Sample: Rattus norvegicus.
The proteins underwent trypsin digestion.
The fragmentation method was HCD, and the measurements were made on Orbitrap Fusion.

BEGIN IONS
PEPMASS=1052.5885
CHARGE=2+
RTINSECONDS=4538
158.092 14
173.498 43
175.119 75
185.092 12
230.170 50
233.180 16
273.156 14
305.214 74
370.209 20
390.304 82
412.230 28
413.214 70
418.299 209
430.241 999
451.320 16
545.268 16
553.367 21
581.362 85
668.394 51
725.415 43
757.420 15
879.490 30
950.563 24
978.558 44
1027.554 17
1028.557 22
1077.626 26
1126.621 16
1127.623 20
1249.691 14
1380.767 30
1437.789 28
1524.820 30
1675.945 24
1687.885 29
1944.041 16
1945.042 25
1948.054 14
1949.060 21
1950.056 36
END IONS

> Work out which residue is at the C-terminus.
Arginine (R)

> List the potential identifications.
#1 [TMTpro]-LYSGPGVVGNVLVDPSAR (0.99)

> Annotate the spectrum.
y1-NH3 = 158.092 | y1 = 175.119 | PS internal = 185.092 | cleaved tag = 305.214 | VVGN internal = 370.209 | a1 = 390.304 | y4-H2O = 412.230 | y4-NH3 = 413.214 | b1 = 418.299 | y4 = 430.241 | y5 = 545.268 | a2 = 553.367 | b2 = 581.362 | b3 = 668.394 | b4 = 725.415 | y7 = 757.420 | b6 = 879.490 | a7 = 950.563 | b7 = 978.558 | y10 = 1027.554 | b8 = 1077.626 | y11 = 1126.621 | y11 M+1 = 1127.623

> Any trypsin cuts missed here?
Missed cleavages: none.

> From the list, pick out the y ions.
y1, y4, y5, y7, y10 and y11.

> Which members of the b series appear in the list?
b1, b2, b3, b4, b6, b7 and b8.

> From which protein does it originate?
Mannose-1-phosphate guanylyltransferase catalytic subunit beta (Gmppb, A6I329), residues 244 to 261.